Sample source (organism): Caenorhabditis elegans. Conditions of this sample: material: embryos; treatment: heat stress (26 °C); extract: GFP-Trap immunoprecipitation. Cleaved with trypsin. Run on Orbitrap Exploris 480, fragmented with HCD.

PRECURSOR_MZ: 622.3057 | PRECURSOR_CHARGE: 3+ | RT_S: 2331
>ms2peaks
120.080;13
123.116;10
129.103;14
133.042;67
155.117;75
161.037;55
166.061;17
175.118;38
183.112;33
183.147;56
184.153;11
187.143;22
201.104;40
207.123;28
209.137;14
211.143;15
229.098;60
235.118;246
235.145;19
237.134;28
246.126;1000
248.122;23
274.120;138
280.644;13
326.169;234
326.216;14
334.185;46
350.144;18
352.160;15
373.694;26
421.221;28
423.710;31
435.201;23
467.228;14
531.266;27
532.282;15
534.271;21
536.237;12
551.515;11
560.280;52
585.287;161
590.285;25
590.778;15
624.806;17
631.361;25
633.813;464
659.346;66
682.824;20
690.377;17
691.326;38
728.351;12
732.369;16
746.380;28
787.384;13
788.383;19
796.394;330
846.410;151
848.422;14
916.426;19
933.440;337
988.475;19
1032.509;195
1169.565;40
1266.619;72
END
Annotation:
133.04	a1
175.12	y1
183.15	internal IP-CO
184.15	internal IP-CO isotope
207.12	internal PH-CO
209.14	internal HV-CO
211.14	internal IP
235.12	internal PH
237.13	internal HV
246.13	a2
274.12	b2
326.17	internal PID
334.19	internal PHV
350.14	internal DPH
423.71	y7++
435.20	y3
467.23	y8++
531.27	y14+++
534.27	y4
560.28	internal PIDPH
585.29	y10++
624.81	y11-H2O++
633.81	y11++
659.35	internal PIDPHV
691.33	y12++
787.38	y14-H2O++
796.39	y14++
846.41	y7
933.44	y8
1032.51	y9
1169.57	y10
1266.62	y11
ID: C[+57.0215]IPIDPHVSPNTVMER [99%]
Mods: carbamidomethylation on C1
Chemical formula: C79H129N23O25S2
Precursor error: -1.0 ppm
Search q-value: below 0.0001
Protein match: Laminin subunit beta-1 (lam-1, O44565)
Order not fixed by the main ion series: C1-I2, P3-I4, P10-T12, M14-E15